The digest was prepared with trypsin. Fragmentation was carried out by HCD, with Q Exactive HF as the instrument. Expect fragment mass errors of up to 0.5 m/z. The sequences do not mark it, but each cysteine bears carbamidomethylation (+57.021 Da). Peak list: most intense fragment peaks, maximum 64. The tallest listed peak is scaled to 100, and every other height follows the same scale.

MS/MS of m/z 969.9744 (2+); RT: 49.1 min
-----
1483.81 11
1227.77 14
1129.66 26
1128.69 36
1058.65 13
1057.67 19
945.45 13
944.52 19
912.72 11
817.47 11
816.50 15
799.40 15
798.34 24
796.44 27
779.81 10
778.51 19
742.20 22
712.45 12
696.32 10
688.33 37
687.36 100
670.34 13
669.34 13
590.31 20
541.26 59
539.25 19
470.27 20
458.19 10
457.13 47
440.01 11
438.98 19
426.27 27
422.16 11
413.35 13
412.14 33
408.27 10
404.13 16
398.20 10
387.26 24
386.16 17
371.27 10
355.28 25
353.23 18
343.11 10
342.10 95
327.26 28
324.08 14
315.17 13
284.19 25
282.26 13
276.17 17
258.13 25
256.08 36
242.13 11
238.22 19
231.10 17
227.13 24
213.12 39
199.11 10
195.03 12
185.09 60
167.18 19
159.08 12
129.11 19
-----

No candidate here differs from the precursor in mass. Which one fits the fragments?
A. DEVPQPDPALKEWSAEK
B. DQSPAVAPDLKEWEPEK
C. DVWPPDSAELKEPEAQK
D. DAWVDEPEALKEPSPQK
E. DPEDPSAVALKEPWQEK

DPEDPSAVALKEPWQEK, labeled E. Matches (b and y ions) = 4 for A, 7 for B, 1 for C, 1 for D and 16 for E.

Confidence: confident
Interpreted peaks:
129.11 → y1-H2O
159.08 → Imm-W
185.09 → a2
195.03 → b2-H2O
213.12 → b2
258.13 → y2-H2O
276.17 → y2
324.08 → b3-H2O
342.10 → b3
387.26 → y3-NH3
404.13 → y3
457.13 → b4
458.19 → b4 13C
590.31 → y4
669.34 → y5-H2O
687.36 → y5
688.33 → y5 13C
712.45 → b7
742.20 → y13^2+
816.50 → y6
912.72 → y16^2+
944.52 → y7
945.45 → y7 13C
1057.67 → y8
1058.65 → y8 13C
1128.69 → y9
1129.66 → y9 13C
1227.77 → y10